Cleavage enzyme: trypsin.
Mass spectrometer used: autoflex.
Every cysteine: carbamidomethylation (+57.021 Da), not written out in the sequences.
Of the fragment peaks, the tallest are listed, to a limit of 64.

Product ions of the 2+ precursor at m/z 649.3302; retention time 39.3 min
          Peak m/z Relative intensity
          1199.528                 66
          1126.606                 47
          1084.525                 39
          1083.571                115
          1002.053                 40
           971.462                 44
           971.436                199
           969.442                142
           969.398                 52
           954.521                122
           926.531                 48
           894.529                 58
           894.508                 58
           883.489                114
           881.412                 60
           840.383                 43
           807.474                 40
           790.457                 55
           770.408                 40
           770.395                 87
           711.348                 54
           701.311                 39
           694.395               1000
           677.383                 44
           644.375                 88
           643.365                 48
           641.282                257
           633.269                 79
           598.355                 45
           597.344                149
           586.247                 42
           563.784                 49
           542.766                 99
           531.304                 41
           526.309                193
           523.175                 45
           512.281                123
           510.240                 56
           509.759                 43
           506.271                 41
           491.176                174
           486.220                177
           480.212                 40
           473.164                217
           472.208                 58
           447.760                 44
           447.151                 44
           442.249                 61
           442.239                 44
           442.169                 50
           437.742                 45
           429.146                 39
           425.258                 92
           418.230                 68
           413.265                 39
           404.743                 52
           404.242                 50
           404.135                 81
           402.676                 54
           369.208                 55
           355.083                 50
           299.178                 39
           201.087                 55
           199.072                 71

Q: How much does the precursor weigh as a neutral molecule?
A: 1296.646 Da, found by subtracting 1.00728 from the m/z and multiplying the difference by 2.

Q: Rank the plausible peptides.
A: (-17.03)-QYESLPATHIR (confident, 99%)

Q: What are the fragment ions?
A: 299.178 -> y5++; 404.242 -> y7++; 404.743 -> y7++ 13C; 425.258 -> y3+; 447.760 -> y8++; 473.164 -> b4-H2O+; 491.176 -> b4+; 512.281 -> y9++; 526.309 -> y4+; 586.247 -> b5-H2O+; 597.344 -> y5+; 694.395 -> y6+; 701.311 -> b6+; 790.457 -> y7-NH3+; 807.474 -> y7+; 894.508 -> y8+

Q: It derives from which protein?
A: Metastasis-associated protein MTA3 (MTA3, Q9BTC8), residues 96 to 106.

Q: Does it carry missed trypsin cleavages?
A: There are none.